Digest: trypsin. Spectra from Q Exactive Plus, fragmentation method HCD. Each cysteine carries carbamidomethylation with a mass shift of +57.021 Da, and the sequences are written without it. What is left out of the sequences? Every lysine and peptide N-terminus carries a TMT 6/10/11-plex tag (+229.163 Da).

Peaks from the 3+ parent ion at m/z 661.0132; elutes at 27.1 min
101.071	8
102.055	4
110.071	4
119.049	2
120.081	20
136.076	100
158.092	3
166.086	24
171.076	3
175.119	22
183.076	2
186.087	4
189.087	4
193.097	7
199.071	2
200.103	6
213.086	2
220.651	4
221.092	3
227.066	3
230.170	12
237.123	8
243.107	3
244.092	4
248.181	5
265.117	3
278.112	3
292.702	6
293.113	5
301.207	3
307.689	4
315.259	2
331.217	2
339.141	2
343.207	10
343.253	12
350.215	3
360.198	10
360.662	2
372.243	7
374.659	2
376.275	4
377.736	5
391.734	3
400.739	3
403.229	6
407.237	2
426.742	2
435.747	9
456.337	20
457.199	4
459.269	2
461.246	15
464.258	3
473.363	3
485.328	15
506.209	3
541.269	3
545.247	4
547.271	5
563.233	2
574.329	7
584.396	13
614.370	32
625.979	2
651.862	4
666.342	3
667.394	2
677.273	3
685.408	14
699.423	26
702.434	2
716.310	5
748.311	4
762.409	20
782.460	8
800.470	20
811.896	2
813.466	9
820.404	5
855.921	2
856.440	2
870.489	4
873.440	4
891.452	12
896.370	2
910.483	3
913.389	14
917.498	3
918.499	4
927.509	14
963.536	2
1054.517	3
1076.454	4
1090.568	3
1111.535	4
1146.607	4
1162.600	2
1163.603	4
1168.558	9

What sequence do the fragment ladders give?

Converting the precursor at m/z 661.0132 (3+) to neutral mass gives 1980.018 Da.

y ions in order from the C-terminus, measured from water plus a proton (19.018):
y1 175.119: +156.101 = R
y3 360.198: +185.079 = a gap consistent with A + N, or G + Q
y4 461.246: +101.048 = T
y5 574.329: +113.083 = L/I
y7 762.409: +188.080 = a gap consistent with G + M, or S + T
y8 891.452: +129.043 = E
y9 1054.517: +163.065 = Y
y10 1111.535: +57.018 = G
y11 1168.558: +57.023 = G
The whole peptide (MH+) lies 812.47 above the last y ion, matching an unresolved gap

b ions, from the N-terminus, starting at a proton (1.007):
b1 301.207: +300.200 = A with the terminal +229.16
b2 372.243: +71.036 = A
b3 485.328: +113.085 = L/I
b4 614.370: +129.042 = E
b5 685.408: +71.038 = A
b6 813.466: +128.058 = Q
b7 870.489: +57.023 = G
b8 927.509: +57.020 = G
b9 1090.568: +163.059 = Y

Partial sequence: AALEAQGGYE[188.080]LT[185.079]R. Read L as L or I.

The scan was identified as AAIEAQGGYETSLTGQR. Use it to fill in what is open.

188.080 = TS (calculated 188.080)
185.079 = GQ (calculated 185.080)
Total: 1980.012 Da calculated, 1980.018 Da from the precursor.

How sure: 99%
What each peak is:
imm. Q 101.07
imm. E 102.06
imm. Y 136.08
y1-NH3 158.09
int TS-H2O 171.08
y1 175.12
int QG 186.09
int TS 189.09
int GY-CO 193.10
int AQ 200.10
int GY 221.09
whole tag 230.17
int QGG 243.11
int YE-CO 265.12
int GGY 278.11
int YE 293.11
b1 301.21
y3 360.20
b2 372.24
y4 461.25
b3 485.33
y10-H2O++ 547.27
y5 574.33
b4 614.37
b5-H2O 667.39
b5 685.41
y7 762.41
b6 813.47
b7 870.49
y8-H2O 873.44
y8 891.45
b8-NH3 910.48
b8 927.51
y9 1054.52
b9 1090.57
y10 1111.54
y11 1168.56